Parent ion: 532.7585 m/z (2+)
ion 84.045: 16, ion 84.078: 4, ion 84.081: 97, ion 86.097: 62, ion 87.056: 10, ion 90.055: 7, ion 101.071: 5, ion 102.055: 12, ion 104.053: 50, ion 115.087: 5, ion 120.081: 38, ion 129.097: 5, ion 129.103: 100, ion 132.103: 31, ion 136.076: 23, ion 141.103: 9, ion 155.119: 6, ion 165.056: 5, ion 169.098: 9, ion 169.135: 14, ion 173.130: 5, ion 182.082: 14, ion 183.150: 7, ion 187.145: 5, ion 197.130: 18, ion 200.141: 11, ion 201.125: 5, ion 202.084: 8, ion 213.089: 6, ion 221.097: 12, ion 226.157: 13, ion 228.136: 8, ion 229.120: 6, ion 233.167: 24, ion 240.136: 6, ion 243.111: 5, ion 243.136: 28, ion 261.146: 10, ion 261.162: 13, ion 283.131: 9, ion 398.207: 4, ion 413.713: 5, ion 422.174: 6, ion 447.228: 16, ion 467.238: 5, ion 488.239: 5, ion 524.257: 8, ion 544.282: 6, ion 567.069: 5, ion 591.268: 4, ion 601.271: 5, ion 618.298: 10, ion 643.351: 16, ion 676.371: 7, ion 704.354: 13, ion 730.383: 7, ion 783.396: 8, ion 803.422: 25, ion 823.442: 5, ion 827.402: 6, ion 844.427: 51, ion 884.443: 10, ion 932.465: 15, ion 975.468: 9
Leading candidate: FLADPVSNMA
Estimated confidence: firm
Other possibilities: -
PTMs: none; Matched intensity: 36%; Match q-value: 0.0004; Source protein: Protein YIF1B (YIF1B, Q5BJH7); Residues: 72-81; Observed mass: 1063.502 Da; Residues the ladder does not order: F1-L2, A3-D4
Fragment ions:
86.097 immonium L/I
844.427 b8
104.053 immonium M
120.081 immonium F
233.167 a2
447.228 b4
643.351 b6
261.162 b2
221.097 y2
618.298 y6
87.056 immonium N
975.468 b9
730.383 b7
90.055 y1
422.174 y4
827.402 b8-17
544.282 b5
601.271 y6-17
398.207 internal-PVSN

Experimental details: The biological source of the sample is Homo sapiens. The sample: run type: fraction series; strain: SK-N-MC expressing HLA-A*02:01; material: cells; health: Ewing sarcoma; treatment: interferon gamma; dose: 100 IU/mL; time: 24 h; extract: HLA class I peptides (bb7.2 immunoprecipitation); fraction: 10. The experiment did not involve protease digestion of the sample. Data were collected with HCD fragmentation on Orbitrap Fusion.